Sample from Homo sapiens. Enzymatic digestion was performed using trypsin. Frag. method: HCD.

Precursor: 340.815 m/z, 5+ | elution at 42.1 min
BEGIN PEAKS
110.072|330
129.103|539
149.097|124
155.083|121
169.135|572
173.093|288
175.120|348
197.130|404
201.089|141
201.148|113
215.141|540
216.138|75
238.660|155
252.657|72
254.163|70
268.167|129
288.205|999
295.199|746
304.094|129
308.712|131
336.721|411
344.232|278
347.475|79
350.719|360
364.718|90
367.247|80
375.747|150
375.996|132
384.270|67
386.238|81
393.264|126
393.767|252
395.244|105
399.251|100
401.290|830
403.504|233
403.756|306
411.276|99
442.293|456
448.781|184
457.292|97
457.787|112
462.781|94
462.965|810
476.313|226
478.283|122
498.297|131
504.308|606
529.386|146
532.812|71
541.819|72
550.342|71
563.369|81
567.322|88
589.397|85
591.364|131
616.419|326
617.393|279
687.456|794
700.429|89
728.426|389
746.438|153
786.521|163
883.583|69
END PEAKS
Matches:
1. AELPRIHPVASKLLR (0.99)
Monoisotopic mass: 1699.0257 Da
Bond coverage: 10 of 14
Protein's organism: Homo sapiens
Fragment annotation:
175.120,y1+ +R
288.205,y2+ +L
401.290,y3+ +L
201.148,y3++
529.386,y4+ +K
616.419,y5+ +S
308.712,y5++
687.456,y6+ +A
344.232,y6++
786.521,y7+ +V
393.767,y7++
883.583,y8+ +P
442.293,y8++
295.199,y8+++
462.965,y12+++
201.089,b2+ +AE
498.297,b9-H2O++
173.093,a2+
169.135,internal-PV-CO
197.130,internal-PV
216.138,internal-SK
254.163,internal-PR
268.167,internal-PVA
367.247,internal-LPR
504.308,internal-PRIH
700.429,internal-PRIHPV
110.072,Imm-H